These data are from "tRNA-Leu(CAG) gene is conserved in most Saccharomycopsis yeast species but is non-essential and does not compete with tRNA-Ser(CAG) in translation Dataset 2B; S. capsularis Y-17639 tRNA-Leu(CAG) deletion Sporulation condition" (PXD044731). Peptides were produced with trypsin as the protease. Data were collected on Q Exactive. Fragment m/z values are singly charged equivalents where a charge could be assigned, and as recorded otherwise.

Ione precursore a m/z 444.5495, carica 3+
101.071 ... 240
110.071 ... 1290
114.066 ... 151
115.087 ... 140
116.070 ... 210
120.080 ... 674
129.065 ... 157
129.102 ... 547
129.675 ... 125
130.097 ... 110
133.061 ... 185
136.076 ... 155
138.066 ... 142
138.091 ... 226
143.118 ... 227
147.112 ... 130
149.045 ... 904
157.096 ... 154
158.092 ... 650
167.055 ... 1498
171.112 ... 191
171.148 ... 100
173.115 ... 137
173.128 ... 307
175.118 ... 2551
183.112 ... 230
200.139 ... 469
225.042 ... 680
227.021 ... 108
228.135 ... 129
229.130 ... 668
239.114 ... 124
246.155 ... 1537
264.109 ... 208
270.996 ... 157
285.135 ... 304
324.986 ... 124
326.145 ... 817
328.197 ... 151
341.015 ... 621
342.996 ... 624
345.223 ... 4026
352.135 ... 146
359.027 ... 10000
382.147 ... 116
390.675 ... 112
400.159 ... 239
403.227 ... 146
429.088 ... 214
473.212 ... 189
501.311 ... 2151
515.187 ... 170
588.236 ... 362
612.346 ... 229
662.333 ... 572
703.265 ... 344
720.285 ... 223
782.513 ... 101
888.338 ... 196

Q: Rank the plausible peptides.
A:
  STHFDDQGVVAR | 99%

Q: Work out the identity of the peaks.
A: 345.223 (y3+) | 175.118 (y1+) | 501.311 (y5+) | 246.155 (y2+) | 110.071 (Imm-H) | 326.145 (b3+) | 120.080 (Imm-F) | 229.130 (y2-NH3+) | 158.092 (y1-NH3+) | 129.102 (internal GV-CO) | 588.236 (b5+) | 703.265 (b6+) | 285.135 (internal HF) | 101.071 (Imm-Q) | 400.159 (internal HFD) | 612.346 (y6-NH3+) | 143.118 (internal VA-CO) | 888.338 (b8+) | 171.112 (internal VA) | 473.212 (b4+) | 515.187 (internal HFDD) | 157.096 (internal GV) | 328.197 (y3-NH3+) | 352.135 (b6++) | 173.115 (y3++) | 239.114 (internal TH)